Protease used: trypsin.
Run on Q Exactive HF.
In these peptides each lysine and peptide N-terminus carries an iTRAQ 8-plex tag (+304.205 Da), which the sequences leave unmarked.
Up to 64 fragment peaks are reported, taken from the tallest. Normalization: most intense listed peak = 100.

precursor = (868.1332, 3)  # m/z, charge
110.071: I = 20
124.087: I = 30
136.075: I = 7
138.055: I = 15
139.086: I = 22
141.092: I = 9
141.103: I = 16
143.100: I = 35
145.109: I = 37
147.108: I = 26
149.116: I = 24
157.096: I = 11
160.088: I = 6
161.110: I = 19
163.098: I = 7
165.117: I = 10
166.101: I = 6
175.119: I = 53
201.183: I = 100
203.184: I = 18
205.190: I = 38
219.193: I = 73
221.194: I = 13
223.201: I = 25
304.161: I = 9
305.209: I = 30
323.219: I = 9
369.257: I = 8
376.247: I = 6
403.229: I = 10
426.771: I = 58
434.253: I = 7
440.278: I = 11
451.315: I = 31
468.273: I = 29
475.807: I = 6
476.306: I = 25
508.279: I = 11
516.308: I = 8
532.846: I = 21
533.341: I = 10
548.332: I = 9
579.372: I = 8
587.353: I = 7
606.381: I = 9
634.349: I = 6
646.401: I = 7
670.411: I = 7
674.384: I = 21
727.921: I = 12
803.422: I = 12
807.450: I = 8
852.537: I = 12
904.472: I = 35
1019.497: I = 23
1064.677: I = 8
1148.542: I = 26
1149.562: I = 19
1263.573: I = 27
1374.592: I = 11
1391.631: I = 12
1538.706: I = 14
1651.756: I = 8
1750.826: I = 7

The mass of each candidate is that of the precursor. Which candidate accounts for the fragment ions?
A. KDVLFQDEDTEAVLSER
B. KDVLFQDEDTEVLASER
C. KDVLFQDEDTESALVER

C, that is, KDVLFQDEDTESALVER. Matches (b and y ions) = 21 for A, 21 for B and 24 for C.

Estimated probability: 99%
Assignments: 175.119 y1; 304.161 y2; 403.229 y3; 516.308 y4; 587.353 y5; 674.384 y6; 803.422 y7; 904.472 y8; 1019.497 y9; 1148.542 y10; 1263.573 y11; 1391.631 y12; 1538.706 y13; 1651.756 y14; 1750.826 y15; 369.257 b1++; 852.537 b2; 426.771 b2++; 476.306 b3++; 1064.677 b4; 532.846 b4++; 606.381 b5++; 670.411 b6++; 727.921 b7++; 1374.592 y12-NH3; 305.209 cleaved tag